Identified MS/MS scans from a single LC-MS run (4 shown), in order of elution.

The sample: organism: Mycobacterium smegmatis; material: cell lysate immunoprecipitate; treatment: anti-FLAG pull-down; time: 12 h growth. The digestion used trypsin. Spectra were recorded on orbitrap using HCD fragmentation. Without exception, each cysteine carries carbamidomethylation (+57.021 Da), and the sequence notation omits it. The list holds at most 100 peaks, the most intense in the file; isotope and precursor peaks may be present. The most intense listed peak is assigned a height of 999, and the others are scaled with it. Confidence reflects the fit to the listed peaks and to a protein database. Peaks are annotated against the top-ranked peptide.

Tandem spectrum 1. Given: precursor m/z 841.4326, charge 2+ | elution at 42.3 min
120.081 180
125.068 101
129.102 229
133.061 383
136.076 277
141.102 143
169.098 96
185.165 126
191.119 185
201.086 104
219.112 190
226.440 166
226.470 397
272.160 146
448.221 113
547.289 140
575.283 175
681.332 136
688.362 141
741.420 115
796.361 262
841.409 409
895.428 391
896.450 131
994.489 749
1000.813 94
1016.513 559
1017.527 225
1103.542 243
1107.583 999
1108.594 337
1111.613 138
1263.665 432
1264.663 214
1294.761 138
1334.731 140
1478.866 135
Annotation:
  120.081 imm(F)
  191.119 a2
  201.086 int(AE)
  219.112 b2
  448.221 y8²⁺
  547.289 a6
  575.283 b6
  681.332 y6
  688.362 b7
  796.361 y7
  895.428 y8
  994.489 y9
  1107.583 y10
  1108.594 y10+i
  1263.665 y12
  1264.663 y12+i
  1334.731 y13
Best match: FAEAGVIVVDNSSAFR [99%]
Error: +2.1 ppm
Neutral mass: 1680.851 Da
Residues whose order the peaks leave open: F1-A2, G5-V6, N11-R16

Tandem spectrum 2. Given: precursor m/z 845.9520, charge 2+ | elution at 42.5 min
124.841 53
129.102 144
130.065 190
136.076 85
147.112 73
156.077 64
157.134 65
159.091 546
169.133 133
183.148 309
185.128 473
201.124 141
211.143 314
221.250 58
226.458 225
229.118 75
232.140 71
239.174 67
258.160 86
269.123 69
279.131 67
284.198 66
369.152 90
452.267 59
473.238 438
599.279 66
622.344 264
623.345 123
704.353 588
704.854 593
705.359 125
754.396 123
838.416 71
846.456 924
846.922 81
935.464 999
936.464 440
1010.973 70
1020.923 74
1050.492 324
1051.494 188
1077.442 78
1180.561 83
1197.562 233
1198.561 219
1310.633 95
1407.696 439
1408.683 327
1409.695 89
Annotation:
  157.134 a2
  183.148 int(PL-CO)
  185.128 b2
  211.143 int(PL)
  232.140 y2
  284.198 b3
  473.238 int(PLFD)
  599.279 y11²⁺
  622.344 y6
  623.345 y6+i
  704.353 y13²⁺
  704.854 y13²⁺+i
  705.359 y13²⁺+2i
  838.416 y8
  935.464 y9
  936.464 y9+i
  1050.492 y10
  1051.494 y10+i
  1197.562 y11
  1198.561 y11+i
  1310.633 y12
  1407.696 y13
Best match: IAVPLFDPSEPGHVGR [99%]
Error: +3.3 ppm
Neutral mass: 1689.889 Da
Residues whose order the peaks leave open: I1-A2, S9-E10, P11-V14, G15-R16

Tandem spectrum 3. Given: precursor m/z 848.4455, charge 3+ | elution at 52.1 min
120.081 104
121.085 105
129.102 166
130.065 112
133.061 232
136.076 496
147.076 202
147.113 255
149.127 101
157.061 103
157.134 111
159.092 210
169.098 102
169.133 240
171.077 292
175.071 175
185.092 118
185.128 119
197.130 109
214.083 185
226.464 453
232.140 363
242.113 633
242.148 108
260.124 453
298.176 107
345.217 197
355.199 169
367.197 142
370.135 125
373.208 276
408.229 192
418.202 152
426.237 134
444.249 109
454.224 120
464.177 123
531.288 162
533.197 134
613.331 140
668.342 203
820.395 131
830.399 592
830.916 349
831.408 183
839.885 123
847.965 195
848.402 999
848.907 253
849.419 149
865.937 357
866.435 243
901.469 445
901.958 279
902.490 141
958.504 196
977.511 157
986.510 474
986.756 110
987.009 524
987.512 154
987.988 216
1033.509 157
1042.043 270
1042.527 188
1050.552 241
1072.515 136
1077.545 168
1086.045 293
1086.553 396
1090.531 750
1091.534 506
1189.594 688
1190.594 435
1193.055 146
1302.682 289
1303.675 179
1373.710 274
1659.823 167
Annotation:
  136.076 imm(Y)
  157.134 int(AI-CO)
  171.077 b2-H2O
  185.128 int(AI)
  232.140 y2
  242.113 b3-H2O
  242.148 int(GLA)
  260.124 b3
  355.199 b4-H2O
  373.208 b4
  418.202 y4
  426.237 b5-H2O
  444.249 b5
  531.288 y5
  668.342 y6
  865.937 y17²⁺
  866.435 y17²⁺+i
  901.469 y18²⁺
  977.511 y20-H2O²⁺
  986.510 y20²⁺
  987.009 y20²⁺+i
  987.512 y20²⁺+2i
  1033.509 y9
  1042.043 y21-NH3²⁺
  1050.552 y21²⁺
  1072.515 y10-H2O
  1077.545 y22-NH3²⁺
  1086.045 y22²⁺
  1086.553 y22²⁺+i
  1090.531 y10
  1091.534 y10+i
  1189.594 y11
  1190.594 y11+i
  1302.682 y12
  1303.675 y12+i
  1373.710 y13
  1659.823 y16
Best match: STAIAQGLAAGTQAIVGTTYHLADGR [99%]
Error: +0.3 ppm
Neutral mass: 2542.315 Da
Residues whose order the peaks leave open: S1-A3, G7-L8, G11-Q13, T18-Y20, A23-D24, G25-R26

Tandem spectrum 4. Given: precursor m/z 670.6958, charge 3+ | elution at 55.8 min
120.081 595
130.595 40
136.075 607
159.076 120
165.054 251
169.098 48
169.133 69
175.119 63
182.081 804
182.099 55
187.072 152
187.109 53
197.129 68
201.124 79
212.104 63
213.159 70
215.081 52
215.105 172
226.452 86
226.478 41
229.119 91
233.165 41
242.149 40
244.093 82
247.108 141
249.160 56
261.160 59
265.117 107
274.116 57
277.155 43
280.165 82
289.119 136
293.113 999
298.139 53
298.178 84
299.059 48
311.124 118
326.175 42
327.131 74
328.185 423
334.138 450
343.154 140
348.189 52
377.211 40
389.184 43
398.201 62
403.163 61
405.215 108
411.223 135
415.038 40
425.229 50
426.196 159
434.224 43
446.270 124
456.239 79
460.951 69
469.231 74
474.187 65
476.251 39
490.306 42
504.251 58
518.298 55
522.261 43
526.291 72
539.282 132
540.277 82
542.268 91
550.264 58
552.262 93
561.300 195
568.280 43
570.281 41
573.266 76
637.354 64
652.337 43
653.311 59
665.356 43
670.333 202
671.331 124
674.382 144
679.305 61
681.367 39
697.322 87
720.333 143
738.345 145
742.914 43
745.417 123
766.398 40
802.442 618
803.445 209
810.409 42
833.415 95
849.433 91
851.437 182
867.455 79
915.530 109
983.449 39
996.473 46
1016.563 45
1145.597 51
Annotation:
  175.119 y1
  201.124 a2
  229.119 b2
  298.178 a3
  326.175 b3
  446.270 y4
  526.291 b5
  561.300 y5
  674.382 y6
  742.914 y14²⁺
  745.417 y7
  802.442 y8
  803.445 y8+i
  915.530 y9
  1016.563 y10
  1145.597 y11
Best match: IDPVTPLEETIGALDTAVR [99%]
Error: -1.3 ppm
Neutral mass: 2009.066 Da
Residues whose order the peaks leave open: I1-D2, V4-T5, P6-E8, T16-V18